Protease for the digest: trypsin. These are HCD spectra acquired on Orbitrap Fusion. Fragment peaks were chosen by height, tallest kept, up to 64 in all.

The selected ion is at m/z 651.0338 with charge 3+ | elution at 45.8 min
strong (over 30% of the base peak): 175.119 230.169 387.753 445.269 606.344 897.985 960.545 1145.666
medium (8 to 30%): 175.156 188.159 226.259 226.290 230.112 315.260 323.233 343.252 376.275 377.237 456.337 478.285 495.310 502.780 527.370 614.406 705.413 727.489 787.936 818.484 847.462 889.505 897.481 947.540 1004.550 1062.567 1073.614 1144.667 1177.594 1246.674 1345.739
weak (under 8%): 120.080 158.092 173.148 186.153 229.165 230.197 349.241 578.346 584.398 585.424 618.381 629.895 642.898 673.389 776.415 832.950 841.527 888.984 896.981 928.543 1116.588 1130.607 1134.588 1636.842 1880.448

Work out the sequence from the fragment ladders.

The precursor sits at m/z 651.0338 with charge 3+, so the neutral mass is 1950.080 Da.

y ladder (C-terminus first), start = water + proton (19.018):
y1 175.119: +156.101 = R
y? 1004.550: +829.431 = residues left unassigned
y? 1246.674: +242.124 = a gap, perhaps E + L/I
y? 1345.739: +99.065 = V
Interval from the last y ion to the full peptide (MH+): 605.35 = residues left unassigned

b series (read from the N-terminus; start 1.007, a proton):
b1 377.237: +376.230 = F with the terminal +229.16
b2 478.285: +101.048 = T
b3 606.344: +128.059 = Q
b4 705.413: +99.069 = V
b5 818.484: +113.071 = L/I
b6 947.540: +129.056 = E
b7 1062.567: +115.027 = D
b8 1177.594: +115.027 = D

Given the precursor mass, the b ion at 1177.594 and the y ion at 175.119 break bonds that are 599.38 apart: residues left unassigned

From these steps alone: [+229.1629]-FTQVLEDD<gap 599.38>R. Mass does not tell L from I, so L stands for either.

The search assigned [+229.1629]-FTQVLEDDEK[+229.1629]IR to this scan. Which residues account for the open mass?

- EK[+229.1629]I: calculated 599.385, observed 599.38
Calculated mass 1950.083 Da; observed 1950.080 Da.

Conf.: confident, 99%
Peak annotations:
120.080,imm(F)
158.092,y1-NH3
175.119,y1
230.112,internal-TQ
230.169,whole tag
323.233,y3^2
349.241,a1
377.237,b1
387.753,y4^2
445.269,y5^2
478.285,b2
502.780,y6^2
578.346,a3
606.344,b3
673.389,y9^2
705.413,b4
787.936,y11^2
818.484,b5
888.984,b11^2
947.540,b6
1004.550,y6
1062.567,b7
1116.588,y7-NH3
1177.594,b8
1246.674,y8
1345.739,y9